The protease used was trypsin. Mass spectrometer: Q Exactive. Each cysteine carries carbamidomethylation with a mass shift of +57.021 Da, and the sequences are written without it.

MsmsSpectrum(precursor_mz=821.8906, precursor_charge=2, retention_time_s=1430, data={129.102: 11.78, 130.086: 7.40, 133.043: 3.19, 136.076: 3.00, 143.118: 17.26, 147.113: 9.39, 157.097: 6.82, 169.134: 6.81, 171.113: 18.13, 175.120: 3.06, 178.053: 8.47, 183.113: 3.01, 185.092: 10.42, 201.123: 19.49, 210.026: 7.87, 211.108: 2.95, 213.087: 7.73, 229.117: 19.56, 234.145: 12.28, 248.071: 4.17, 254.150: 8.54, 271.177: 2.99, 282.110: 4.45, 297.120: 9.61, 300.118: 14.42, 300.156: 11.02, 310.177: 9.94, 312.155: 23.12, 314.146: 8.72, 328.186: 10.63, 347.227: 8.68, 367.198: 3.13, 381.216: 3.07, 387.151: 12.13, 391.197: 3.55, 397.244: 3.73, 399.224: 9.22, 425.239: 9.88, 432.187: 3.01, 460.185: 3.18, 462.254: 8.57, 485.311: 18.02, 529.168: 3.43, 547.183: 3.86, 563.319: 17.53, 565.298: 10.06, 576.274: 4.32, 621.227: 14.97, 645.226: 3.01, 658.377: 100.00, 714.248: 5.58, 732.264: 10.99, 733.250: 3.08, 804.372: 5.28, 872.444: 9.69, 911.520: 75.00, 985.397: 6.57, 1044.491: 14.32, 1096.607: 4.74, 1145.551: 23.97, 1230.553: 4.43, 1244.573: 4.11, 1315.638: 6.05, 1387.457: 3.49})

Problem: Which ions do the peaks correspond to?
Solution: 147.113 [y1] | 234.145 [y2] | 347.227 [y3] | 462.254 [y4] | 658.377 [y6] | 911.520 [y9] | 1096.607 [y11] | 185.092 [b2] | 300.118 [b3] | 387.151 [b4] | 547.183 [b5] | 732.264 [b7] | 985.397 [b10] | 129.102 [y1-H2O] | 130.086 [y1-NH3] | 399.224 [y8-NH3^2+] | 282.110 [b3-H2O] | 529.168 [b5-H2O] | 714.248 [b7-H2O] | 157.097 [a2] | 183.113 [internal-IS-H2O] | 201.123 [internal-IS] | 213.087 [internal-PD] | 248.071 [internal-SC] | 254.150 [internal-PGV] | 312.155 [internal-PVD] | 425.239 [internal-PVDI] | 565.298 [internal-PGVPVD] | 645.226 [internal-PDSCGQ] | 133.043 [immonium C(cam)]

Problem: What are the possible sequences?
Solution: SPDSCGQPGVPVDISK
Reliability: 99%
Runners-up: n/a
Apparently also in the isolation window: EVVAVTGDGTNDGPALK [z=2] - 229.117 [b2] | 328.186 [b3] | 485.311 [y5] | 872.444 [y9] | 1044.491 [y11] | 1145.551 [y12]